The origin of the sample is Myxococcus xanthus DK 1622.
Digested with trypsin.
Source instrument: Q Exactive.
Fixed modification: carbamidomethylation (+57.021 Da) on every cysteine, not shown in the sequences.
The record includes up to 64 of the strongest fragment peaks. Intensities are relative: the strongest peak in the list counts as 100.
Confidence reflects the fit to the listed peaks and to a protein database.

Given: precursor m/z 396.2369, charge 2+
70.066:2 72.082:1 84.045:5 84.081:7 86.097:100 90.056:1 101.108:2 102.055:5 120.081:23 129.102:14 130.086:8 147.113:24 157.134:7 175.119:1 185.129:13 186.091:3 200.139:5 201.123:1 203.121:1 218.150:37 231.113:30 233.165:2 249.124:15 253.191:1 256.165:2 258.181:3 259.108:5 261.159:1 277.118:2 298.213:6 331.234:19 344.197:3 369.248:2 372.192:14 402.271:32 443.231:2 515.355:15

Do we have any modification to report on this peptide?
No reportable modification.

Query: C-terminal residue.
Lysine, written K.

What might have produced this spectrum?
1) EFLALAK - 0.99

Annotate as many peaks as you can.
{"y1+": 147.113, "y2+": 218.150, "y3+": 331.234, "y4+": 402.271, "y5+": 515.355, "y5++": 258.181, "b2+": 277.118, "y1-H2O+": 129.102, "y1-NH3+": 130.086, "y2-H2O+": 200.139, "y2-NH3+": 201.123, "b2-H2O+": 259.108, "b3-H2O+": 372.192, "b4-H2O+": 443.231, "a1+": 102.055, "a2+": 249.124, "int. LA-CO": 157.134, "int. LA": 185.129, "int. FL-CO": 233.165, "int. ALA": 256.165, "int. FL": 261.159, "int. LAL": 298.213, "int. LALA": 369.248, "imm E-H2O": 84.045, "imm K-NH3": 84.081, "imm L/I": 86.097, "imm K": 101.108, "imm F": 120.081}

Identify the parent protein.
Tol-pal system protein YbgF (ygbF, Q1D227), residues 193 to 199.

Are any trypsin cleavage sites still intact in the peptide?
No.